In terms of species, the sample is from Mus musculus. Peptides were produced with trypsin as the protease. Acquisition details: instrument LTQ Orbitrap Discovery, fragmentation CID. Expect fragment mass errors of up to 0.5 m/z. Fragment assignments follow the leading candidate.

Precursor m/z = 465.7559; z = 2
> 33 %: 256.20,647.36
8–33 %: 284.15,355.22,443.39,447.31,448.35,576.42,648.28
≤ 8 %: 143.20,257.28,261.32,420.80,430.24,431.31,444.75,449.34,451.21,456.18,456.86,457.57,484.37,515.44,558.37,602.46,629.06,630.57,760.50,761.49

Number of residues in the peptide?
Number of residues: 7.

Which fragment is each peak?
* 143.20 = a1
* 256.20 = a2
* 284.15 = y2 or b2
* 355.22 = y3
* 447.31 = b3
* 448.35 = b3 iso1
* 456.86 = parent-18^2+
* 484.37 = y4
* 558.37 = b4-18
* 576.42 = b4
* 647.36 = y5
* 648.28 = y5 iso1
* 760.50 = y6
* 761.49 = y6 iso1

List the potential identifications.
- (cam)-IIYEAHK: 90%

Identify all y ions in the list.
y3, y4, y5 and y6.